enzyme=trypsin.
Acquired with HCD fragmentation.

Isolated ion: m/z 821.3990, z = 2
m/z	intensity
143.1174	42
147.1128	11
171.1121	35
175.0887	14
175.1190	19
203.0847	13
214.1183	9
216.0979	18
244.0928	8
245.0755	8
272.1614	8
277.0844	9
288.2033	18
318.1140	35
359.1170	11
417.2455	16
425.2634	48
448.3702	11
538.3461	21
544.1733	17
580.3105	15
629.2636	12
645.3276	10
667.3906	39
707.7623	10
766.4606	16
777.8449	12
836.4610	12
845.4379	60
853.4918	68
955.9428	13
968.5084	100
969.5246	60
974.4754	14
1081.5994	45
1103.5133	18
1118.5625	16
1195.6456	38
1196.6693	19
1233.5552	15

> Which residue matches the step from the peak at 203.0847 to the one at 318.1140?
The two peaks differ by 115.0293; this matches aspartate (D), residue mass 115.0269.

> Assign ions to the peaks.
{"a2+": 175.0887, "y1+": 175.1190, "b2+": 203.0847, "int(EN-CO)": 216.0979, "int(EN)": 244.0928, "int(DE)": 245.0755, "y2+": 288.2033, "b3+": 318.1140, "y3+": 425.2634, "y4+": 538.3461, "b5-NH3+": 544.1733, "y5+": 667.3906, "y6+": 766.4606, "y7-NH3+": 836.4610, "y7+": 853.4918, "y8+": 968.5084, "y9+": 1081.5994, "y10+": 1195.6456}

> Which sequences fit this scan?
MADENLDSVEIHLR 0.99

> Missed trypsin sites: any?
Missed sites: 0.

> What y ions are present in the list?
y1, y2, y3, y4, y5, y6, y7, y8, y9 and y10.

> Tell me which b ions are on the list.
b2 and b3.

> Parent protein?
HAMP domain-containing protein (B9G79_04280, A0A1Z3N5S8, Bdellovibrio bacteriovorus), residues 111 to 124.